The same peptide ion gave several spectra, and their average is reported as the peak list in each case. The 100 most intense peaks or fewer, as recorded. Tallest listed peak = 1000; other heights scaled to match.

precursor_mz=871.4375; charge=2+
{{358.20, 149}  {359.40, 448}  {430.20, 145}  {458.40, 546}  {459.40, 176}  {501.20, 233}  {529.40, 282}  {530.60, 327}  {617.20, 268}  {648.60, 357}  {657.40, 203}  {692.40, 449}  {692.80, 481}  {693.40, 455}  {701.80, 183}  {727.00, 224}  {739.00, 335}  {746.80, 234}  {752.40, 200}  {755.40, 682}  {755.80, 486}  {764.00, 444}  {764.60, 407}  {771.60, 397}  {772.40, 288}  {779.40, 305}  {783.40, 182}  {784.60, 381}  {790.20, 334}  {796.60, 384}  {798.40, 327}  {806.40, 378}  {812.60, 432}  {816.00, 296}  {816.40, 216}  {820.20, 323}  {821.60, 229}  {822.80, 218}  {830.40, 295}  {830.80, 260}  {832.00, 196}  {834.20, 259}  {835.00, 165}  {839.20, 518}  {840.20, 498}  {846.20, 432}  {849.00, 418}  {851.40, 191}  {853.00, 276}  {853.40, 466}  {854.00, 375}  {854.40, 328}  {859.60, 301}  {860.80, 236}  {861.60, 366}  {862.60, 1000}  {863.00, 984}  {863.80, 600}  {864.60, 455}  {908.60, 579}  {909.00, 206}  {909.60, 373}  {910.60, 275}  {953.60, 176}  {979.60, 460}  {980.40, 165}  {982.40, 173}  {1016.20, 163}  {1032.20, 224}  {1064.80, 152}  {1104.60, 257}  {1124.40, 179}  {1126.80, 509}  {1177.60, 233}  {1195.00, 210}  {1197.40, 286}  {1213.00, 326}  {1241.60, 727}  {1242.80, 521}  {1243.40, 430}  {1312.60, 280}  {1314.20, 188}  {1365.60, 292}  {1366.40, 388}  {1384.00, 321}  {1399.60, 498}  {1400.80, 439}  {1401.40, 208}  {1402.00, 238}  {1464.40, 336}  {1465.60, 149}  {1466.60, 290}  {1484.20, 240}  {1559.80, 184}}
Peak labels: y3 +VLK 359.40, y4 +V 458.40, y5 +A 529.40, y6 +Y 692.40, y7 +E 821.60, y8 +S 908.60, y9 +A 979.60, y10 +M(ox) 1126.80, y11 +D 1241.60, y12 +A 1312.60, y13 +S 1399.60, y14++ +Q 764.60, b4 430.20, b5 +A 501.20, b8-H2O 816.40, b13-H2O 1365.60, precursor-H2O++ 862.60, y4 isotope 459.40, y9 isotope 980.40
Possible identities:
1) LTQSADM(ox)ASEYAVVLK, confident, 99%
Molecular formula: C75H124N18O27S; Explained intensity: 24%; Order not shown by the fragments: L1-T2, V14-K16

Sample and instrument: In terms of species, the sample is from Danio rerio. Peptide fragmentation: CID. Fragment m/z values are accurate only to about 0.5.